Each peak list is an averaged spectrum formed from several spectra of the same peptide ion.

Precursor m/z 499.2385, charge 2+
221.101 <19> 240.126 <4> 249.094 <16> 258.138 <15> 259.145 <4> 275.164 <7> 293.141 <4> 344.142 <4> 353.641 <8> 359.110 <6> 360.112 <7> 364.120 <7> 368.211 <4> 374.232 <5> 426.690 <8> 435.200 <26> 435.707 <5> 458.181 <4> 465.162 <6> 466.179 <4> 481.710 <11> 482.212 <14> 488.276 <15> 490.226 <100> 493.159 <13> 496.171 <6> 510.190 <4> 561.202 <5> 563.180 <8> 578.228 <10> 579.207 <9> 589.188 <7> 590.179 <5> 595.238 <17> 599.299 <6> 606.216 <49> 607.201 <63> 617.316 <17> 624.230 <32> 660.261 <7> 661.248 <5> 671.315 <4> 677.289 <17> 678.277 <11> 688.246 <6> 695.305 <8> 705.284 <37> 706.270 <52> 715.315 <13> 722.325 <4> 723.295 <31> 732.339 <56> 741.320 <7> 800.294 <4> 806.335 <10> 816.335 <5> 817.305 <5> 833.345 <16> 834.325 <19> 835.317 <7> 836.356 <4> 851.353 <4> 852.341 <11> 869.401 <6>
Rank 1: QHDENVQK
Confidence: near certain
PTMs: none; Molecular formula: C40H64N14O16; Calculated monoisotopic mass: 996.4625 Da; Cleavages seen: 7 of 7; Order not fixed by the main ion series: none
Marked peaks: 249.094 is b2-NH3+ | 258.138 is y2-NH3+ | 259.145 is y2-NH3+ iso1 | 275.164 is y2+ | 353.641 is b6-NH3++ | 359.110 is internal DEN | 364.120 is b3-NH3+ | 374.232 is y3+ | 426.690 is y7-NH3++ | 435.200 is y7++ | 435.707 is y7++ iso1 | 458.181 is internal DENV | 488.276 is y4+ | 490.226 is precursor-H2O++ | 493.159 is b4-NH3+ | 496.171 is internal HDEN | 510.190 is b4+ | 599.299 is y5-H2O+ | 606.216 is b5-H2O+ | 607.201 is b5-NH3+ | 617.316 is y5+ | 624.230 is b5+ | 695.305 is a6+ | 705.284 is b6-H2O+ | 706.270 is b6-NH3+ | 715.315 is y6-NH3+ | 723.295 is b6+ | 732.339 is y6+ | 833.345 is b7-H2O+ | 834.325 is b7-NH3+ | 835.317 is b7-NH3+ iso1 | 851.353 is b7+ | 869.401 is y7+

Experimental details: Sample species: Zea mays. The experiment used CID for fragmentation.